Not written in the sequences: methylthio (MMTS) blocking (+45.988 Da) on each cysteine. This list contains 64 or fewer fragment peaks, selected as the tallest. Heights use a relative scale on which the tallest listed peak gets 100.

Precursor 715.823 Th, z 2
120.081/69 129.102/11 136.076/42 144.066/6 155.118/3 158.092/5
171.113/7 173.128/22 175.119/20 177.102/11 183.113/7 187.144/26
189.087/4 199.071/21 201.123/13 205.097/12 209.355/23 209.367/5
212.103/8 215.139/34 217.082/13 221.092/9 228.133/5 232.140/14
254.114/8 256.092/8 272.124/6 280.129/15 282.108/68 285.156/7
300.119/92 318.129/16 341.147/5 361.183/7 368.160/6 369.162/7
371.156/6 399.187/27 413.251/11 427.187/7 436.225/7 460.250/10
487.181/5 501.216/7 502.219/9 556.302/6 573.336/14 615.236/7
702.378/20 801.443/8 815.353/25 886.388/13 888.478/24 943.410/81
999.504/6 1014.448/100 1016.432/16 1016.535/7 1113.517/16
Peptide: DTTVAGAVTQCYR (confidence 99%)
Modified residues: only the fixed ones
Chemical formula: C58H95N17O21S2
Intensity explained: 51%
Bonds covered: 9 of 12
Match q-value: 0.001
Protein: Large ribosomal subunit protein eL20 (rpl-18A, O44480)
Observed mass: 1429.631 Da
Interpreted peaks: y(1) 175.12; y(3) 487.18; y(4) 615.24; y(6) 815.35; y(7) 886.39; y(8) 943.41; y(9) 1014.45; y(10) 1113.52; b(2) 217.08; b(3) 318.13; y(1)-NH3 158.09; b(2)-H2O 199.07; b(3)-H2O 300.12; b(4)-H2O 399.19; a(2) 189.09; internal VA 171.11; internal TV-CO 173.13; internal TV-H2O 183.11; internal TV 201.12; internal VAG 228.13; imm(Y) 136.08

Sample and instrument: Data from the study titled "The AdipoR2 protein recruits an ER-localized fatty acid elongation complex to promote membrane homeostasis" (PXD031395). Organisms in this study: Caenorhabditis elegans and Homo sapiens. The sample: material: whole worms; extract: anti-HA immunoprecipitate; method: Q Exactive HF, HCD. Enzyme: trypsin. Ion dissociation was performed by HCD.